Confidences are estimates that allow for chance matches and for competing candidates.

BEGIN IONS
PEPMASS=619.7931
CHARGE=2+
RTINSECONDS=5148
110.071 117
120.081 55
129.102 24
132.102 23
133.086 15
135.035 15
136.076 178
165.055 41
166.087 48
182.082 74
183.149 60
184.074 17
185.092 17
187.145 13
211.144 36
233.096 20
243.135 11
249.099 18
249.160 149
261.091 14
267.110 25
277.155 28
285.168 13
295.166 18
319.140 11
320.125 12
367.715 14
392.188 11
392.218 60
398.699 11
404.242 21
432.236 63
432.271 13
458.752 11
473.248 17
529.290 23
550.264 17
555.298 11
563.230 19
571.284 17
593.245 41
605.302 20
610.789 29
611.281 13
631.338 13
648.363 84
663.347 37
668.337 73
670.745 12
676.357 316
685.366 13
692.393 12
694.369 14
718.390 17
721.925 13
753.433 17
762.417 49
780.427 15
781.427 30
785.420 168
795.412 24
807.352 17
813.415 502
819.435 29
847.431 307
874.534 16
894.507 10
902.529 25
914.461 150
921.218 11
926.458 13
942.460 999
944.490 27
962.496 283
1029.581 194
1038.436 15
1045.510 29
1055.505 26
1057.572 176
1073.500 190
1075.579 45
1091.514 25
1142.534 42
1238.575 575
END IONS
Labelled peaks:
m/z 166.087: y1
m/z 563.230: y4
m/z 807.352: y6
m/z 285.168: b2
m/z 432.236: b3
m/z 529.290: b4
m/z 676.357: b5
m/z 813.415: b6
m/z 942.460: b7
m/z 1073.500: b8
m/z 795.412: b6-H2O
m/z 398.699: b6-NH3²⁺
m/z 404.242: a3
m/z 648.363: a5
m/z 785.420: a6
m/z 914.461: a7
m/z 1045.510: a8
m/z 610.789: parent-H2O²⁺
m/z 611.281: parent-NH3²⁺
m/z 1238.575: parent
m/z 233.096: int EM-CO
m/z 249.099: int HE-H2O
m/z 261.091: int EM
m/z 267.110: int HE
m/z 110.071: imm(H)
m/z 120.081: imm(F)
First choice: RQFPFHEMF 99%
Calculated monoisotopic mass: 1237.5702 Da
Error: +1.1 ppm
Bonds covered: 7 of 8
Measured neutral mass: 1237.572 Da
Order not shown by the fragments: R1-Q2
Looks chimeric with: PSEMTGIWRY, 2+, precursor 620.30. Ions: y1 182.082, b2 185.092, y5 694.369, y7 926.458, y8 1055.505, y9 1142.534

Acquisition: Sample source (organism): Homo sapiens. The sample: material: primary tumor tissue (colon); clinical group: colorectal adenocarcinoma; extract: HLA class I peptides (W6/32 immunoprecipitation). The samples were not digested with a protease. Analysis was carried out on Orbitrap Ascend.